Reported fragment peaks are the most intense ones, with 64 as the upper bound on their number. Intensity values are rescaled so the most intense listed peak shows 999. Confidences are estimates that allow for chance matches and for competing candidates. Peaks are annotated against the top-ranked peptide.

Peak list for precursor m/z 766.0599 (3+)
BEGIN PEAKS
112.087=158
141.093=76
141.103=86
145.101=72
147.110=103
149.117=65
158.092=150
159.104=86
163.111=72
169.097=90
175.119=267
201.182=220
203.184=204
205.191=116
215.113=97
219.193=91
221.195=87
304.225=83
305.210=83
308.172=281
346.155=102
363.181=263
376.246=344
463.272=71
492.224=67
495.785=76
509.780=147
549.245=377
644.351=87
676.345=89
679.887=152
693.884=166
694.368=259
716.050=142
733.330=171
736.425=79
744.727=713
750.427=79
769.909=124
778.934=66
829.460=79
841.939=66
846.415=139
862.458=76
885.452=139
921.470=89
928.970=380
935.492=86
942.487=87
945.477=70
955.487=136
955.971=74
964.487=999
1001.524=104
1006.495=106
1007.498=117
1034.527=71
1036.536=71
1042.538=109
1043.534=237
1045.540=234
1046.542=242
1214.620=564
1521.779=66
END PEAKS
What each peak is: 175.119 is y1 | 363.181 is y3 | 492.224 is y4 | 376.246 is b1 | 694.368 is b5 | 862.458 is b7 | 509.780 is b8 2+ | 644.351 is b11 2+ | 693.884 is b12 2+ | 750.427 is b13 2+ | 778.934 is b14 2+ | 829.460 is b15 2+ | 158.092 is y1-NH3 | 215.113 is y2-NH3 | 346.155 is y3-NH3 | 733.330 is y7-CH4SO | 846.415 is y8-CH4SO | 945.477 is y9-CH4SO | 1214.620 is y12-CH4SO | 1001.524 is b8-NH3 | 744.727 is precursor-CH4SO 3+ | 112.087 is imm R-NH3 | 305.210 is whole tag
Peptide: (itraq8)-ASSGSPARPATVLGTM(ox)EMGR (99%)
Modified residues: an iTRAQ 8-plex tag on the N-terminus and oxidation on M16
Intensity explained: 41%
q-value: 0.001
Observed mass: 2295.158 Da

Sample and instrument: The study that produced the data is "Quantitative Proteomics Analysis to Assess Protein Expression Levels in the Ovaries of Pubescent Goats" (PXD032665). Sample origin: Capra hircus. Peptides were produced with trypsin as the protease. The measurements were made on Q Exactive HF.